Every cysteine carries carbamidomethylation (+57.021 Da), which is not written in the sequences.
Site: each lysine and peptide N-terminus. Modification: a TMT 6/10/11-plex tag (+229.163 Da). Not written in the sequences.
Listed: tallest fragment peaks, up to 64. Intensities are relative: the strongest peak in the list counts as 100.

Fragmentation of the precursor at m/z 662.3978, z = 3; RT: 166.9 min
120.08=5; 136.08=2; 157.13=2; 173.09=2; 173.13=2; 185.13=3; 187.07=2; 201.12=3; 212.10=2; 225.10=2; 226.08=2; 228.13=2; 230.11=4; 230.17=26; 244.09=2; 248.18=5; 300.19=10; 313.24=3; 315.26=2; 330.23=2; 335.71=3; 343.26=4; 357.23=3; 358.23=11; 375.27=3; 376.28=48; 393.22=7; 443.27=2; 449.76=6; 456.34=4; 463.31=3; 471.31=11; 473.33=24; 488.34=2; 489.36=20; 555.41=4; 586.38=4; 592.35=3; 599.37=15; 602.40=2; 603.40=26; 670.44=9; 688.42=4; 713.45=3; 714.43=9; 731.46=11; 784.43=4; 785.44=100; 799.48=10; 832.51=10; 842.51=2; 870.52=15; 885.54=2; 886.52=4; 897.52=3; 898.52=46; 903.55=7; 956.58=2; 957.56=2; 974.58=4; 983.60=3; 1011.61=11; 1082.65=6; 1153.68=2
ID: QLQADILAATQNLK - 0.99
Modifications: only the fixed ones; Share of listed intensity explained: 72%; Neutral mass: 1984.172 Da
Identified fragments: {"376.28": "y1", "489.36": "y2", "603.40": "y3", "731.46": "y4", "832.51": "y5", "903.55": "y6", "974.58": "y7", "358.23": "b1", "471.31": "b2", "599.37": "b3", "785.44": "b5", "898.52": "b6", "1011.61": "b7", "1082.65": "b8", "1153.68": "b9", "586.38": "y3-NH3", "713.45": "y4-H2O", "714.43": "y4-NH3", "885.54": "y6-H2O", "886.52": "y6-NH3", "443.27": "y6-H2O++", "956.58": "y7-H2O", "957.56": "y7-NH3", "330.23": "a1", "157.13": "int. LA-CO", "173.09": "int. AT", "185.13": "int. LA", "187.07": "int. AD", "212.10": "int. TQ-H2O", "228.13": "int. NL", "230.11": "int. TQ", "230.17": "cleaved tag"}

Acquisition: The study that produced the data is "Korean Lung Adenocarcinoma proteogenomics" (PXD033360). Organism(s): Homo sapiens. Recorded for this sample: material: lung tissue; clinical group: never-smoker lung adenocarcinoma without EGFR or ALK alteration; extract: tryptic peptides, high-pH reversed-phase fraction, global proteome; fraction: 12. Digested with trypsin. How were the spectra acquired? On Q Exactive, using HCD.